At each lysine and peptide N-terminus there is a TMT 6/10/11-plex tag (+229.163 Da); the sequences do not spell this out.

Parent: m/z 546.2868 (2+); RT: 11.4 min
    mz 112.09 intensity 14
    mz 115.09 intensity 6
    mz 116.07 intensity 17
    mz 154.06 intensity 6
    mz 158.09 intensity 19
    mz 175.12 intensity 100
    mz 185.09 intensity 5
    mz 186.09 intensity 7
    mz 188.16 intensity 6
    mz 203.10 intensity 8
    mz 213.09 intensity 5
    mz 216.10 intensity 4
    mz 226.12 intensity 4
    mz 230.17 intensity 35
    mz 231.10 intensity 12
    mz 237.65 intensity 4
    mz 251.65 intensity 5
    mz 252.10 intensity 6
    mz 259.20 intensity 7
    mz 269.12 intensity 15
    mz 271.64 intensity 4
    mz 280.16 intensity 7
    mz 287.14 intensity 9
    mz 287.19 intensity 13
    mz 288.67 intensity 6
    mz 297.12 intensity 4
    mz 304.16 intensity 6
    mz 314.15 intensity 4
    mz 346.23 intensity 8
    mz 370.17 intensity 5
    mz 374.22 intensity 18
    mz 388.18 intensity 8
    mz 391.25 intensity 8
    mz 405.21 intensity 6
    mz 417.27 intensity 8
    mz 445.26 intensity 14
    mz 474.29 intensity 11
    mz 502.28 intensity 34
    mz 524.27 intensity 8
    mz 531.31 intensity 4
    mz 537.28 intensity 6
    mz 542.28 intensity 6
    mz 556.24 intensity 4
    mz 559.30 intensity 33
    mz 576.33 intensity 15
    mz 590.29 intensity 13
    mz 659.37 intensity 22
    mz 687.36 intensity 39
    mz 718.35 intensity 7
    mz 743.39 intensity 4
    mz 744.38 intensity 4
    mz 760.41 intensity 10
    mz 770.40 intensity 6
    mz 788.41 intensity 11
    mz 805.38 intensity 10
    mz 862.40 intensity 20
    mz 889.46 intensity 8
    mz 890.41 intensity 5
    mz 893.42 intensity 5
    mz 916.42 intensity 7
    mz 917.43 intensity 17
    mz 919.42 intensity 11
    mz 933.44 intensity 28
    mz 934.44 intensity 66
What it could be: {"GSQGQTER": "almost certain"}
Formula: C40[13C]4H75N14[15N]O17 | Share of listed intensity explained: 60% | Bonds covered: 7 of 7 | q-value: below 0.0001 | Neutral mass: 1090.559 Da
Interpreted peaks: y1 at 175.12; b5 at 687.36; cleaved tag at 230.17; b3 at 502.28; b4 at 559.30; a5 at 659.37; y1-NH3 at 158.09; b2 at 374.22; R-NH3 immonium at 112.09; y5 at 590.29; b1 at 287.19; int(TE) at 231.10; a3 at 474.29; b6 at 788.41; a6 at 760.41; y7 at 805.38; y2-NH3 at 287.14; a2 at 346.23; y3-NH3 at 388.18; int(TE-CO) at 203.10; int(QG) at 186.09; a1 at 259.20; y6 at 718.35; b4-NH3 at 542.28; y3 at 405.21; y2 at 304.16; b6-H2O at 770.40; p-H2O 2+ at 537.28; int(TE-H2O) at 213.09; a4 at 531.31; int(SQ) at 216.10; int(QGQ) at 314.15

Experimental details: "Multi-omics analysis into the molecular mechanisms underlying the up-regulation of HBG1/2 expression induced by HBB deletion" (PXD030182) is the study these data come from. The origin of the sample is Homo sapiens. Experimental condition: strain: HUDEP2; material: cells; mixed conditions: wild type and HBB knockout. Cleavage enzyme: trypsin. Fragmentation: HCD; instrument: LTQ Orbitrap.